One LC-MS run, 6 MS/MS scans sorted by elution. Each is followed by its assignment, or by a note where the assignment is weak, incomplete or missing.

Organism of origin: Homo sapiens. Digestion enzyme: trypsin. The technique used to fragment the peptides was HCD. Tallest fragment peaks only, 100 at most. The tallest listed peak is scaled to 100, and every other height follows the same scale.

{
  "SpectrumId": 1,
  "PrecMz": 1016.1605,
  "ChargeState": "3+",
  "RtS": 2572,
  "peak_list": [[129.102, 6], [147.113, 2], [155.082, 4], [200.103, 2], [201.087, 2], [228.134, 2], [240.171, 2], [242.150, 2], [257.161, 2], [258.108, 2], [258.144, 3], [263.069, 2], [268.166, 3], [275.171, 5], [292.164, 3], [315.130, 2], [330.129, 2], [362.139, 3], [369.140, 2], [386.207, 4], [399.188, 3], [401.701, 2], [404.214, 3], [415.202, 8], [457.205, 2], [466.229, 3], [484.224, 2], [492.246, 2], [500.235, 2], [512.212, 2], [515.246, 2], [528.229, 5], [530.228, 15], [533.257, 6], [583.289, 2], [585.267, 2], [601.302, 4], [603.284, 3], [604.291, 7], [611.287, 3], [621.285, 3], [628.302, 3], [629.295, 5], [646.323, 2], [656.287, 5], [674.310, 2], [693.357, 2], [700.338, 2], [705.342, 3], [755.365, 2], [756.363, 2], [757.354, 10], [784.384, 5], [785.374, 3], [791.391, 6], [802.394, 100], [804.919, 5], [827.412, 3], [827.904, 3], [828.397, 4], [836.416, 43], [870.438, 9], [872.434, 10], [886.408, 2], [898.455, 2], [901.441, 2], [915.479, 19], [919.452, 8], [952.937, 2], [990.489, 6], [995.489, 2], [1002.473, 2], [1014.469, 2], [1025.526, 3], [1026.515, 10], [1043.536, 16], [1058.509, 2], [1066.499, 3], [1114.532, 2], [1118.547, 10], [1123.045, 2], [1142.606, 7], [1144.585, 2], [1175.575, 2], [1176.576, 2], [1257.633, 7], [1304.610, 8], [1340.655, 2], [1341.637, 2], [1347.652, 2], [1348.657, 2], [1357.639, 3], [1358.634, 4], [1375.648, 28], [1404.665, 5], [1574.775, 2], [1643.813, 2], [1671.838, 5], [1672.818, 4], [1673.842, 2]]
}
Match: YKAEEGLQAQGEAPGLM[Oxidation]DVQIPTAEEQK
Estimated probability: 0.99
Formula: C130H208N34O48S
Error: -0.1 ppm
From protein: Melanoma-associated antigen 8 (MAGEA8, P43361)
Measured neutral mass: 3045.460 Da
Order taken from the database: Y1-K2, A3-E4, G6-L7, G15-L16
Ions assigned: 129.102 is y1-H2O, 147.113 is y1, 155.082 is internal PG, 200.103 is internal QA, 201.087 is internal AE, 228.134 is internal VQ, 242.150 is internal LQ, 257.161 is y2-H2O, 258.108 is internal EQ, 258.144 is y2-NH3, 263.069 is internal M[Oxidation]D, 268.166 is internal PGL, 275.171 is y2, 292.164 is b2, 315.130 is internal QGE, 330.129 is internal AEE, 362.139 is internal M[Oxidation]DV, 386.207 is y3-H2O, 399.188 is internal PTAE, 401.701 is y7 2+, 404.214 is y3, 415.202 is internal PGLM[Oxidation], 492.246 is b4, 515.246 is y4-H2O, 528.229 is internal PTAEE, 530.228 is internal PGLM[Oxidation]D, 533.257 is y4, 603.284 is b5-H2O, 604.291 is y5, 621.285 is b5, 629.295 is internal PGLM[Oxidation]DV, 656.287 is internal PTAEEQ, 705.342 is y6, 756.363 is b15-H2O 2+, 784.384 is y7-H2O, 785.374 is y7-NH3, 791.391 is b7, 802.394 is y7, 827.412 is y15-H2O 2+, 827.904 is y15-NH3 2+, 836.416 is y15 2+, 898.455 is y8-NH3, 901.441 is b8-H2O, 915.479 is y8, 919.452 is b8, 952.937 is b18 2+, 990.489 is b9, 1002.473 is b19 2+, 1025.526 is y9-H2O, 1026.515 is y9-NH3, 1043.536 is y9, 1066.499 is b20 2+, 1114.532 is b21-NH3 2+, 1118.547 is b10, 1123.045 is b21 2+, 1142.606 is y10, 1175.575 is b11, 1176.576 is y22-NH3 2+, 1257.633 is y11, 1304.610 is b12, 1347.652 is a13, 1348.657 is a13 13C, 1357.639 is b13-H2O, 1358.634 is b13-NH3, 1375.648 is b13, 1404.665 is y12, 1574.775 is y14, 1671.838 is y15

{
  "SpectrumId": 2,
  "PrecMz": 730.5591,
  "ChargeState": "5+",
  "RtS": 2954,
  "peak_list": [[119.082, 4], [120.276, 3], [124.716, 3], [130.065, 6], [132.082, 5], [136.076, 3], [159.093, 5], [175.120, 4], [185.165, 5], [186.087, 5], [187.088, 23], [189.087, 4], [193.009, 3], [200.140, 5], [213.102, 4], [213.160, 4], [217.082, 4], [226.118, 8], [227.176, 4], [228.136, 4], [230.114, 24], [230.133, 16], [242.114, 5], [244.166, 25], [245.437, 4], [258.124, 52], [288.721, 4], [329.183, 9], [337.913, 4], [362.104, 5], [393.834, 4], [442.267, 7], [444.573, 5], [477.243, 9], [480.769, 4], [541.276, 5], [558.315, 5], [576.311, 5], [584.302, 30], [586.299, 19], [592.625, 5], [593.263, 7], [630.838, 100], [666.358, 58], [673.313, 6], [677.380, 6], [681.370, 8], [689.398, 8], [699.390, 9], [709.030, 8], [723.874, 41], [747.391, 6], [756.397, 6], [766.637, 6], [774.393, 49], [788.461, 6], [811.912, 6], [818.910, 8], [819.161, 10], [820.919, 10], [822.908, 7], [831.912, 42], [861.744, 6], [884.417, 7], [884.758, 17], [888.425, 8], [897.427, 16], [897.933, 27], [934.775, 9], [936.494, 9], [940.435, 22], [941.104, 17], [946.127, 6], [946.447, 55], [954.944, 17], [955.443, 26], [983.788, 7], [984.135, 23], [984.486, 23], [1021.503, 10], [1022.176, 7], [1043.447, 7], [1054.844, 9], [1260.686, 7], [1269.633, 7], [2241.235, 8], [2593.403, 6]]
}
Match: AWTQVLLGQAEDKAEVDMDTDAPQVSHKPGGEPK isolated at M+1
Estimated probability: 0.90
Formula: C157H247N43O55S
From protein: Cytoplasmic dynein 1 heavy chain 1 (DYNC1H1, Q14204)
Measured neutral mass: 3647.759 Da (M+1 peak)
Order taken from the database: A1-W2, T3-V5, L7-Q9, A10-A14, P23-V25, S26-K28, P29-E32, P33-K34
Ions assigned: 159.093 is immonium W, 185.165 is internal VL-CO, 186.087 is internal GQ, 189.087 is internal DT-CO, 200.140 is internal KA, 213.160 is internal VL, 217.082 is internal DT, 226.118 is internal PQ, 227.176 is internal LL, 228.136 is internal QV, 230.114 is internal TQ, 230.133 is a2, 244.166 is y2, 258.124 is b2, 329.183 is internal TQV, 362.104 is internal DMD, 442.267 is internal TQVL, 444.573 is y13 3+, 584.302 is y6, 586.299 is b5, 630.838 is y12 2+, 666.358 is y13 2+, 681.370 is b6-H2O, 699.390 is b6, 723.874 is y14 2+, 747.391 is b14-H2O 2+, 756.397 is b14 2+, 774.393 is y15 2+, 811.912 is b15-H2O 2+, 820.919 is b15 2+, 822.908 is y16-H2O 2+, 831.912 is y16 2+, 884.417 is y25 3+, 884.758 is y25 3+ 13C, 888.425 is y17-H2O 2+, 897.427 is y17 2+, 897.933 is y17 2+ 13C, 936.494 is y9, 946.447 is y18-NH3 2+, 954.944 is y18 2+, 955.443 is y18 2+ 13C, 983.788 is y28 3+, 984.486 is b18-H2O 2+, 1021.503 is y29 3+, 1022.176 is b28 3+, 1260.686 is y12

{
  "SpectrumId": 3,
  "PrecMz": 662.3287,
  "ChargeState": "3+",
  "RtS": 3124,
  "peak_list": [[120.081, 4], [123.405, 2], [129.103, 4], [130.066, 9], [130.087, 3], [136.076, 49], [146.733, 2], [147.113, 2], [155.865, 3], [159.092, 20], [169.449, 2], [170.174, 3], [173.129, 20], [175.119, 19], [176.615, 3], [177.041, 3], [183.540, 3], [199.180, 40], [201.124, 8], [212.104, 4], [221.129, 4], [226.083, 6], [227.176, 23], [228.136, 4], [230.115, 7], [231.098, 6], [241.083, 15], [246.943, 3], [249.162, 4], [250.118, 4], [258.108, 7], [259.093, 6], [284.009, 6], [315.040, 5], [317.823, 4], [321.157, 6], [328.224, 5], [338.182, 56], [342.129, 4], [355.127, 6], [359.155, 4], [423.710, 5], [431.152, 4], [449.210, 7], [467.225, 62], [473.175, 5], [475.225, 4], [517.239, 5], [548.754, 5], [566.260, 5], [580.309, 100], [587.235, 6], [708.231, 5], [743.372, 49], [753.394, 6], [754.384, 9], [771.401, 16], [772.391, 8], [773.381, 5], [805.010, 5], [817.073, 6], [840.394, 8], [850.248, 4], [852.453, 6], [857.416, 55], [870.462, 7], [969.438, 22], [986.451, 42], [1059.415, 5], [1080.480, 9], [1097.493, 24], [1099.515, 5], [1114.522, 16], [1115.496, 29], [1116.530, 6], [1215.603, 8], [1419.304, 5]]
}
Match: LLTQEWVQENYLEYR isolated at M+1
Estimated probability: 0.55
Also possible: LLTQEWVQ[Deamidated]ENYLEYR 0.35
From protein: Melanoma-associated antigen 8 (MAGEA8, P43361)
Measured neutral mass: 1983.964 Da (M+1 peak)
Ions assigned under the best match: 136.076 is immonium Y, 159.092 is immonium W, 175.119 is y1, 199.180 is a2, 212.104 is internal TQ-H2O, 227.176 is b2, 228.136 is internal VQ, 230.115 is internal TQ, 258.108 is internal QE, 321.157 is y2-NH3, 328.224 is b3, 338.182 is y2, 359.155 is internal TQE, 449.210 is y3-H2O, 467.225 is y3, 548.754 is y8-H2O 2+, 580.309 is y4, 743.372 is y5, 753.394 is b6-H2O, 754.384 is b6-NH3, 771.401 is b6, 840.394 is y6-NH3, 852.453 is b7-H2O, 857.416 is y6, 870.462 is b7, 969.438 is y7-NH3, 986.451 is y7, 1097.493 is y8-NH3, 1114.522 is y8

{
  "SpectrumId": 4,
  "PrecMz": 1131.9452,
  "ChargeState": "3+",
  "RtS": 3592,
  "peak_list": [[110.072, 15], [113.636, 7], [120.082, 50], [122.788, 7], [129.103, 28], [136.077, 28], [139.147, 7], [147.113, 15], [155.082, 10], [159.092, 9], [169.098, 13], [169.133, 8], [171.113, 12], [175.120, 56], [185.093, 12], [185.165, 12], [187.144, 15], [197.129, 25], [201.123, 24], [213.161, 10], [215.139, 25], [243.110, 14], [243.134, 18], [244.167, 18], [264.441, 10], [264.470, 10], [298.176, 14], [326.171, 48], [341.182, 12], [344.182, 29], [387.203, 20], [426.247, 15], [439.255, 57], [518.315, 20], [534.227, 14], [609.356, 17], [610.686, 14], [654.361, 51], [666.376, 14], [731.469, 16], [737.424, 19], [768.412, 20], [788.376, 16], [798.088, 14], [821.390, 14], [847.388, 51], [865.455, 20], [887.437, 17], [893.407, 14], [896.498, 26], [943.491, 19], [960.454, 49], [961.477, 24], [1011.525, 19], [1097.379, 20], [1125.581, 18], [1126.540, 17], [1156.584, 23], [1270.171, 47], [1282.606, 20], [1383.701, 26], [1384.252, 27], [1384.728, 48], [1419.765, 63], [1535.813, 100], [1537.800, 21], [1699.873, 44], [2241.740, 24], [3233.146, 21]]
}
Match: ELTIVAGAVSNQLLVWYPATALADNKPVAPDR isolated at M+1
Estimated probability: 0.85
Also possible: something else 0.15
Formula: C154H246N40O46
From protein: tRNA (34-2'-O)-methyltransferase regulator WDR6 (WDR6, Q9NNW5)
Measured neutral mass: 3392.814 Da (M+1 peak)
Order taken from the database: E1-L2, I4-V9, S10-Y17, P18-A23, N25-K26, P27-A29, P30-D31
Ions assigned: 136.077 is immonium Y, 159.092 is immonium W, 175.120 is y1, 215.139 is a2, 243.134 is b2, 326.171 is b3-H2O, 341.182 is internal PATA, 344.182 is b3, 387.203 is y3, 439.255 is b4-H2O, 609.356 is b6-H2O, 654.361 is y6, 666.376 is b7-H2O, 737.424 is b8-H2O, 768.412 is y15 2+, 896.498 is y8, 1011.525 is y9, 1270.171 is y23 2+, 1535.813 is y15

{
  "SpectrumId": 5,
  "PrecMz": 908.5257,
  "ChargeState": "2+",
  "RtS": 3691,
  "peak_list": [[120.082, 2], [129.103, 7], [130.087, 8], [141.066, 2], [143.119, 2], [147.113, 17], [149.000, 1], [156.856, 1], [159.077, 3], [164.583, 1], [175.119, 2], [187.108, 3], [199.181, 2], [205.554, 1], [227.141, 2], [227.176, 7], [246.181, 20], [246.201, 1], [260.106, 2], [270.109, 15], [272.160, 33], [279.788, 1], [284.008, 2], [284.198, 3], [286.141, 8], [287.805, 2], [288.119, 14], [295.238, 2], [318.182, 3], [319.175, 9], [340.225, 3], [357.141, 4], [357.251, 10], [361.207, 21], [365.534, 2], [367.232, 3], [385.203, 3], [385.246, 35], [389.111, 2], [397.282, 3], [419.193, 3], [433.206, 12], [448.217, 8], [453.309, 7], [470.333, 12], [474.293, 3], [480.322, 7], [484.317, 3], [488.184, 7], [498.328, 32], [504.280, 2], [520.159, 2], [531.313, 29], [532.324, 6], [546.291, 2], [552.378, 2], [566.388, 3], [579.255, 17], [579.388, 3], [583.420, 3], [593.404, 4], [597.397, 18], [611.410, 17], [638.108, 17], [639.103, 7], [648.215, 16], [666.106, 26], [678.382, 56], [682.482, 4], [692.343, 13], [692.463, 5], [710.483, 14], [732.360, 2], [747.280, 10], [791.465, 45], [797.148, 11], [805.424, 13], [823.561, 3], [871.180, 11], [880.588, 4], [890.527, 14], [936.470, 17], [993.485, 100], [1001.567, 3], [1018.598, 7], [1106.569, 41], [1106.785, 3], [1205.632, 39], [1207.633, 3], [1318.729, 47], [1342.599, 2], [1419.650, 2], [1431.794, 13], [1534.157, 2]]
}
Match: TGLLIIVLGMILMEGSR
Estimated probability: 0.99
Formula: C81H146N20O22S2
Error: +0.4 ppm
From protein: Melanoma-associated antigen 8 (MAGEA8, P43361)
Measured neutral mass: 1815.037 Da
Order taken from the database: T1-G2, G15-S16
Ions assigned: 141.066 is b2-H2O, 159.077 is b2, 175.119 is y1, 199.181 is internal LL-CO, 227.176 is internal LL, 272.160 is b3, 284.198 is internal GLL, 319.175 is y3, 357.251 is a4, 367.232 is b4-H2O, 385.246 is b4, 397.282 is internal GLLI, 448.217 is y4, 470.333 is a5, 480.322 is b5-H2O, 498.328 is b5, 579.255 is y5, 583.420 is a6, 593.404 is b6-H2O, 611.410 is b6, 682.482 is a7, 692.343 is y6, 692.463 is b7-H2O, 710.483 is b7, 805.424 is y7, 823.561 is b8, 880.588 is b9, 936.470 is y8, 993.485 is y9, 1106.569 is y10, 1205.632 is y11, 1318.729 is y12, 1431.794 is y13

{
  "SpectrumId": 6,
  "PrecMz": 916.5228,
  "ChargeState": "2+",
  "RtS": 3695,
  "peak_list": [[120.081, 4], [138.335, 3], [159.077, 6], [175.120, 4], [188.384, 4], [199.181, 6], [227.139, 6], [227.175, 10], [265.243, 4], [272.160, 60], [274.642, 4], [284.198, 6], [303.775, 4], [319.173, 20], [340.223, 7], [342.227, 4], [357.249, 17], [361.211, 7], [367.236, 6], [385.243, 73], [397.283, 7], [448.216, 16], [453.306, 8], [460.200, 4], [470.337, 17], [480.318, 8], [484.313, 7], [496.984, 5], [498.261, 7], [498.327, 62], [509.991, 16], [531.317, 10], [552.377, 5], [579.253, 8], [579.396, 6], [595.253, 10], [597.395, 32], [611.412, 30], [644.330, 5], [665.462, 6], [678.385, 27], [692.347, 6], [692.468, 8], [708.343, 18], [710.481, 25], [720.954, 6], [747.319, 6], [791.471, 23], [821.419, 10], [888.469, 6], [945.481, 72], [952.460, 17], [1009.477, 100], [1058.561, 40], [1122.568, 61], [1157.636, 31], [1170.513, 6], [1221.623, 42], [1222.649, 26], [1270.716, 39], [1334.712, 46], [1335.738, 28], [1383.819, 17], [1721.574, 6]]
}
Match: TGLLIIVLGMILM[Oxidation]EGSR
Estimated probability: 0.98
Formula: C81H146N20O23S2
Error: -0.0 ppm
From protein: Melanoma-associated antigen 8 (MAGEA8, P43361)
Measured neutral mass: 1831.031 Da
Order taken from the database: T1-G2, G15-S16
Ions assigned: 159.077 is b2, 175.120 is y1, 199.181 is internal LL-CO, 227.175 is internal LL, 272.160 is b3, 284.198 is internal GLL, 319.173 is y3, 357.249 is a4, 367.236 is b4-H2O, 385.243 is b4, 397.283 is internal GLLI, 448.216 is y4, 470.337 is a5, 480.318 is b5-H2O, 498.327 is b5, 595.253 is y5, 611.412 is b6, 692.468 is b7-H2O, 708.343 is y6, 710.481 is b7, 821.419 is y7, 945.481 is y9-CH4SO, 952.460 is y8, 1009.477 is y9, 1058.561 is y10-CH4SO, 1122.568 is y10, 1157.636 is y11-CH4SO, 1221.623 is y11, 1270.716 is y12-CH4SO, 1334.712 is y12